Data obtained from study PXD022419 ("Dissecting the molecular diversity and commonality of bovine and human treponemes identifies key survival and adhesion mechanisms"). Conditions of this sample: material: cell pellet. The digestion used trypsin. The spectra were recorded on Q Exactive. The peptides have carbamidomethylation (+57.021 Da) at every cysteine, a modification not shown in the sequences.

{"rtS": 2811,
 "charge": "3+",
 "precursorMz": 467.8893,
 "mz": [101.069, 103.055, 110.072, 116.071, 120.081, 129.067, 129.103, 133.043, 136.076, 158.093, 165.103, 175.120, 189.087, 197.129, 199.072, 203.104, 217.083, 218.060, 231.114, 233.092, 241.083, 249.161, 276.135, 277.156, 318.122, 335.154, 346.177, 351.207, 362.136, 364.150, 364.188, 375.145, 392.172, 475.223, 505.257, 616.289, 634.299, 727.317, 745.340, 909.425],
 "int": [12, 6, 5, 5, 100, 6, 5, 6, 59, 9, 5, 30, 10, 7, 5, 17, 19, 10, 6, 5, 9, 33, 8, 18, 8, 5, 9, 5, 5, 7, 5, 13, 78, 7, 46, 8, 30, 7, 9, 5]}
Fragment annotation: imm(F) = 120.081 | y3 = 392.172 | imm(Y) = 136.076 | y4 = 505.257 | a2 = 249.161 | y5 = 634.299 | y1 = 175.120 | internal SE = 217.083 | b2 = 277.156 | y3-NH3 = 375.145 | internal GC = 218.060 | internal SE-CO = 189.087 | y1-NH3 = 158.093 | y6-NH3 = 745.340 | b3-H2O = 346.177 | y5-H2O = 616.289 | internal FQ = 276.135 | y2-NH3 = 318.122 | internal SEF = 364.150 | b4-H2O = 475.223 | imm(C(cam)) = 133.043 | y2 = 335.154 | y7 = 909.425 | internal SE-H2O = 199.072 | b3 = 364.188
Sequence: LYSEFQEIGCR - secure, 99%
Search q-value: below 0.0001
Order not fixed by the main ion series: L1-Y2, F5-Q6